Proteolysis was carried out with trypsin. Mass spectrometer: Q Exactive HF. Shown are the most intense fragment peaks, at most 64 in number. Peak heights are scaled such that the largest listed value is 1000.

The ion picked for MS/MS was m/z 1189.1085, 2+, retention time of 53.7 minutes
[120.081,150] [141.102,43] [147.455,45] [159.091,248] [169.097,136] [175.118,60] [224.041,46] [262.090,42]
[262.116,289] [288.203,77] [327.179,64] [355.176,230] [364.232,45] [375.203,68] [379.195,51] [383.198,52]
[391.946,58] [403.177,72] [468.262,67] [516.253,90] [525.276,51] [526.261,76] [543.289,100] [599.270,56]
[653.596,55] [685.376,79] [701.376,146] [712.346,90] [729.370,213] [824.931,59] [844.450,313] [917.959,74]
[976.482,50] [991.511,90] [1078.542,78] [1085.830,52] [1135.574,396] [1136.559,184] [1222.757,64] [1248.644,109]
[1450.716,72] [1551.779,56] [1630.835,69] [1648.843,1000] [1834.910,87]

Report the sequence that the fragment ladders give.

Taking the precursor at m/z 1189.1085 with its charge of 2+, we get a neutral mass of 2376.202 Da.

We read the y series from the C-terminus, starting from water plus a proton (19.018):
y1 175.118: +156.100 = R
y2 288.203: +113.085 = L/I
y 844.450: +556.247 = an unassigned stretch
y 991.511: +147.061 = F
y 1078.542: +87.031 = S
y 1135.574: +57.032 = G
y 1248.644: +113.070 = L/I
y 1551.779: +303.135 = possibly M(+15.99) + R
y 1648.843: +97.064 = P
y 1834.910: +186.067 = W
Spacing between the final y ion and MH+: 542.30 = an unassigned stretch

The b ions, taken from the N-terminus, build up from a proton (1.007):
b2 262.116: +261.109 = possibly F + N
b3 375.203: +113.087 = L/I
b5 543.289: +168.086 = possibly A + P
b6 729.370: +186.081 = W
b 1630.835: +901.465 = an unassigned stretch

Joining the ladders at b 1630.835 and y 844.450: 97.07 = P
Joining the ladders at b 1630.835 and y 288.203: 459.18 = an unassigned stretch

What the steps support is <261.109>L<168.086>WP<303.135>LGSFP<459.18>LR; they leave the rest open. L stands for leucine or isoleucine, which have the same mass.

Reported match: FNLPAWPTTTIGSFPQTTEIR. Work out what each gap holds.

FN accounts for the 261.109 gap (calc. 261.111).
PA accounts for the 168.086 gap (calc. 168.090).
TTT accounts for the 303.135 gap (calc. 303.143).
QTTE accounts for the 459.18 gap (calc. 459.197).
Its calculated mass is 2376.211 Da, and the precursor gives 2376.202.

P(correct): 0.99
Fragment annotation:
- Imm-F, 120.081
- internal PA-CO, 141.102
- Imm-W, 159.091
- internal PA, 169.097
- y1, 175.118
- b2, 262.116
- y2, 288.203
- internal PAW, 355.176
- b3, 375.203
- b5-H2O, 525.276
- b5-NH3, 526.261
- b5, 543.289
- a6, 701.376
- b6-NH3, 712.346
- b6, 729.370
- y15(2+), 824.931
- y7, 844.450
- y16(2+), 917.959
- y8, 991.511
- y9, 1078.542
- y10, 1135.574
- y11, 1248.644
- y13, 1450.716
- y14, 1551.779
- b15, 1630.835
- y15, 1648.843
- y16, 1834.910